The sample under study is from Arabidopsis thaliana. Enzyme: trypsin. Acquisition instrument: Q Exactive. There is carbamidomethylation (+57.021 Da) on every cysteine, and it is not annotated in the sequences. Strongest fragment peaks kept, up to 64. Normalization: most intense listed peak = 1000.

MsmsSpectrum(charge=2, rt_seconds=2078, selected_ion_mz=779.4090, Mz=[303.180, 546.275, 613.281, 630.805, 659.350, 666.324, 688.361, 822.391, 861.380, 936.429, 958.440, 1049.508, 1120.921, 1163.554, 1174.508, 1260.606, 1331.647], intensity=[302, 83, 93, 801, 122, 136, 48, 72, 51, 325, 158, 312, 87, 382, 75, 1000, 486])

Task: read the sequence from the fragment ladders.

Neutral precursor mass: 1556.803 Da, from m/z 779.4090 at charge 2+.

We read the y series from the C-terminus, starting from water plus a proton (19.018):
y2 303.180: +284.162 = maybe Q + R; order not shown
y(n) 659.350: +356.170 = a stretch that the mass alone does not identify
y(n) 822.391: +163.041 = M(+31.99)
y(n) 936.429: +114.038 = N
y(n) 1049.508: +113.079 = L/I
y(n) 1163.554: +114.046 = N
y(n) 1260.606: +97.052 = P
y(n) 1331.647: +71.041 = A
What is left from the last y ion to MH+: 226.16 = a mass that would fit L/I + L/I

Reading, N- to C-terminus: [226.16 Da]APNLNM(diox)[356.170 Da][284.162 Da] (unresolved stretches are given as masses). Each L may be isoleucine.

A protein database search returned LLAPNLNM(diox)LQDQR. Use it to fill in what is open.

226.16: LL, 226.168 by calculation
356.170: LQD, 356.170 by calculation
284.162: QR, 284.160 by calculation
Whole peptide: calculated 1556.798 Da, measured 1556.803.

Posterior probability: 0.90
Labelled peaks: 303.180 [y2] | 630.805 [y10++] | 659.350 [y5] | 666.324 [y11++] | 822.391 [y6] | 936.429 [y7] | 1049.508 [y8] | 1163.554 [y9] | 1260.606 [y10] | 1331.647 [y11]